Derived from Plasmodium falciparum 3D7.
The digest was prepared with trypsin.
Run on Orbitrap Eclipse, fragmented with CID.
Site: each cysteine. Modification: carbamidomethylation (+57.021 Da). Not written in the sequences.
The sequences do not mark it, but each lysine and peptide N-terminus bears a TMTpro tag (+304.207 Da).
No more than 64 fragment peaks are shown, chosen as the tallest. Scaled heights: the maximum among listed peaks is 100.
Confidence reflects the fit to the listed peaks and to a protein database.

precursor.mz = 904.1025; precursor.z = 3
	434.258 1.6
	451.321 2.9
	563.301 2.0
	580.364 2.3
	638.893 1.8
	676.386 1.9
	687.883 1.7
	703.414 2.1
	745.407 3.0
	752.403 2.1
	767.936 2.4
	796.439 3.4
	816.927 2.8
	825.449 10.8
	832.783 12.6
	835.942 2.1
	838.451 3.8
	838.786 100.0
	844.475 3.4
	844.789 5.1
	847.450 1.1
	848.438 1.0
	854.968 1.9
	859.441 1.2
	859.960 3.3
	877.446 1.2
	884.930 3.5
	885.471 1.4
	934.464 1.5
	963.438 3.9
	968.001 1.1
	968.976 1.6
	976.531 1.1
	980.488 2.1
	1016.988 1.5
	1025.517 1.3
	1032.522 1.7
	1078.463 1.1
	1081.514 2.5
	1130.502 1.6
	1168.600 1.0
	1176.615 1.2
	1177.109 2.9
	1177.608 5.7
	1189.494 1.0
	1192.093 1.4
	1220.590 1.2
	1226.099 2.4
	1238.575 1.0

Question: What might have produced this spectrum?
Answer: EELS[Phospho]VKEEDS[Phospho]SEEK
Reliability: 90%
Other candidates: EELS[Phospho]VKEEDSS[Phospho]EEK, probability 10%
Same sequence; the site is what is uncertain.

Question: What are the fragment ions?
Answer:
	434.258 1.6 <b1>
	451.321 2.9 <y1>
	563.301 2.0 <b2>
	580.364 2.3 <y2>
	638.893 1.8 <b6-98(2+)>
	676.386 1.9 <b3>
	687.883 1.7 <b6(2+)>
	703.414 2.1 <b7-98(2+)>
	745.407 3.0 <b4-98>
	752.403 2.1 <b7(2+)>
	767.936 2.4 <b8-98(2+)>
	796.439 3.4 <y4>
	816.927 2.8 <b8(2+)>
	825.449 10.8 <b9-98(2+)>
	832.783 12.6 <unknown>
	835.942 2.1 <y9-98(2+)>
	838.451 3.8 <unknown>
	838.786 100.0 <unknown>
	844.475 3.4 <b5-98>
	844.789 5.1 <unknown>
	847.450 1.1 <unknown>
	848.438 1.0 <unknown>
	854.968 1.9 <unknown>
	859.441 1.2 <unknown>
	859.960 3.3 <unknown>
	877.446 1.2 <unknown>
	884.930 3.5 <y9(2+)>
	885.471 1.4 <y10-98(2+)>
	934.464 1.5 <y10(2+)>
	963.438 3.9 <y5>
	968.001 1.1 <unknown>
	968.976 1.6 <y11-98(2+)>
	976.531 1.1 <unknown>
	980.488 2.1 <y6-98>
	1016.988 1.5 <b12-98(2+)>
	1025.517 1.3 <y12-98(2+)>
	1032.522 1.7 <unknown>
	1078.463 1.1 <y6>
	1081.514 2.5 <b13-98(2+)>
	1130.502 1.6 <b13(2+)>
	1168.600 1.0 <unknown>
	1176.615 1.2 <unknown>
	1177.109 2.9 <unknown>
	1177.608 5.7 <unknown>
	1189.494 1.0 <y7-18>
	1192.093 1.4 <unknown>
	1220.590 1.2 <unknown>
	1226.099 2.4 <unknown>
	1238.575 1.0 <y8-98>

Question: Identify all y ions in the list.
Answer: y1, y2, y4, y5, y6, y9 and y10.

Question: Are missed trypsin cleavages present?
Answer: missed=1; after K6.

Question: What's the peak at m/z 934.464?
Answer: That's y10(2+) at m/z 934.464, in other words the last 10 residues (VKEEDSSEEK), charge 2+.

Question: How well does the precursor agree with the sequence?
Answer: Using the theoretical m/z of 904.1025, one obtains an error of 0.0 ppm.